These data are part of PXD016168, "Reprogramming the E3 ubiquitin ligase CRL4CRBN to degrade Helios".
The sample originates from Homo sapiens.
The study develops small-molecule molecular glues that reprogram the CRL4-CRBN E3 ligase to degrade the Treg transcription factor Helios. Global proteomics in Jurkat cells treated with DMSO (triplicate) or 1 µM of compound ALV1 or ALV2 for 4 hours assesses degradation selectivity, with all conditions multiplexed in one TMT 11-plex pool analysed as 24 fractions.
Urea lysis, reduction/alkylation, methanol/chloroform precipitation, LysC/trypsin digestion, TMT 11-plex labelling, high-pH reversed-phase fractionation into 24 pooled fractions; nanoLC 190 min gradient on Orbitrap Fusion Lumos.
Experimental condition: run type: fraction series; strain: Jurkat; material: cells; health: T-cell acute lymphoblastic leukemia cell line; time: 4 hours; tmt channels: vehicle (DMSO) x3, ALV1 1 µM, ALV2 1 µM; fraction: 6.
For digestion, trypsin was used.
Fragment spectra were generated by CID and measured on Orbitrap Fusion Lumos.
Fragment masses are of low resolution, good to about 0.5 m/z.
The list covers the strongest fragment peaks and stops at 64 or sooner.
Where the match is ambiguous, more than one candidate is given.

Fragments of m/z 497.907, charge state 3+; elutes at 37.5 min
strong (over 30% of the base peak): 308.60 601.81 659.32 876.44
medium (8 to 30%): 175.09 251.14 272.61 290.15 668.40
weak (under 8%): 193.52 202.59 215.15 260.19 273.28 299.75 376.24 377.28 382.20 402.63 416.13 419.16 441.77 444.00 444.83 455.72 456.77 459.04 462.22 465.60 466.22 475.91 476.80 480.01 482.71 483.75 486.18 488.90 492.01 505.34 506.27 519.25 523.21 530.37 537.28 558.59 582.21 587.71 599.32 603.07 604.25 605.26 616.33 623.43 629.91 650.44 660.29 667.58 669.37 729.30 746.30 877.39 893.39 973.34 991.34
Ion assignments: [(175.09, "y1"), (290.15, "y2"), (419.16, "y3"), (582.21, "y4"), (729.30, "y5"), (876.44, "y6"), (251.14, "b2++"), (308.60, "b3++"), (382.20, "b4++"), (455.72, "b5++"), (537.28, "b6++"), (601.81, "b7++"), (659.32, "b8++"), (599.32, "b3-NH3"), (746.30, "b4-NH3"), (893.39, "b5-NH3"), (877.39, "y6 M+1")]
Best hit: [TMT6plex]-RDDFFYEDR
How sure: very high
Next best: none found
Chemical formula: C64[13C]4H95N16[15N]O21
Calculated mass: 1490.6993 Da
Explained intensity: 72%
Backbone bonds with an ion: 7 of 8
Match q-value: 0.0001
Protein: RNA-binding protein 7 (RBM7, Q9Y580)
Protein positions: 232-240
Observed mass: 1490.699 Da
Order not fixed by the main ion series: R1-D2